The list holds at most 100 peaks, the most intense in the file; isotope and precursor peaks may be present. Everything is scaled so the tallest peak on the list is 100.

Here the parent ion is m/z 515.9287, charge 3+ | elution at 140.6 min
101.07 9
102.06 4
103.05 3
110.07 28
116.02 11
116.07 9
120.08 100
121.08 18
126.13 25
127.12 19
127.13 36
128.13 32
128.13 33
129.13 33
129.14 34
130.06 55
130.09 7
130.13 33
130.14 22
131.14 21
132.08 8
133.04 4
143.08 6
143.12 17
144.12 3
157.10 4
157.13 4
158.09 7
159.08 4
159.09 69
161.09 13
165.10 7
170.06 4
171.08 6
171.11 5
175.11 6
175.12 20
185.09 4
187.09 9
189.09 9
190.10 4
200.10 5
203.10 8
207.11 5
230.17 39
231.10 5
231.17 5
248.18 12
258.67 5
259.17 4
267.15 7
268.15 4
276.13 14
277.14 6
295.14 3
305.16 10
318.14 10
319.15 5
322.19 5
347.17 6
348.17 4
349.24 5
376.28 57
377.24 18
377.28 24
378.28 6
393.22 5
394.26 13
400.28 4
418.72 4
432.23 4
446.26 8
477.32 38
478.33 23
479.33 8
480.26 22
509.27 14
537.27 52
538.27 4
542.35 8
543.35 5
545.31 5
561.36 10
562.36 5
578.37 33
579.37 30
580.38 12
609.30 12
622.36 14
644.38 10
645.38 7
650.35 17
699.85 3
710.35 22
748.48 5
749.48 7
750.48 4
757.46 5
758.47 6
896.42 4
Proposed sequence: (tmt)-FC(cam)IWTESAFR
Est. probability: 99%
Modified residues: a TMT 6/10/11-plex tag on the N-terminus and carbamidomethylation on C2
Intensity explained: 54%
Cleavages seen: 9 of 9
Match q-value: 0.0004
Neutral mass: 1544.764 Da
Interpreted peaks:
m/z 175.12: y1
m/z 322.19: y2
m/z 393.22: y3
m/z 480.26: y4
m/z 609.30: y5
m/z 710.35: y6
m/z 896.42: y7
m/z 377.24: b1
m/z 537.27: b2
m/z 650.35: b3
m/z 158.09: y1-NH3
m/z 305.16: y2-NH3
m/z 349.24: a1
m/z 509.27: a2
m/z 622.36: a3
m/z 159.08: internal SA
m/z 203.10: internal TE-CO
m/z 231.10: internal TE
m/z 102.06: Imm-E
m/z 120.08: Imm-F
m/z 133.04: Imm-C(cam)
m/z 159.09: Imm-W
m/z 230.17: intact tag
m/z 126.13: reporter
m/z 127.12: reporter
m/z 127.13: reporter
m/z 128.13: reporter
m/z 128.13: reporter
m/z 129.13: reporter
m/z 129.14: reporter
m/z 130.13: reporter
m/z 130.14: reporter
m/z 131.14: reporter
m/z 121.08: Imm-F M+1
m/z 231.17: intact tag M+1
m/z 538.27: b2 M+1

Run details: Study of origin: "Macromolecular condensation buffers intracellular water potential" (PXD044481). The sample was obtained from Mus musculus. Sample details: material: primary lung fibroblasts; tmt channels: control, hypoosmotic, hyperosmotic, low temperature, high temperature (duplicates) mixed in one run. The proteins underwent trypsin digestion. The spectra come from Q Exactive, and fragmentation was by HCD.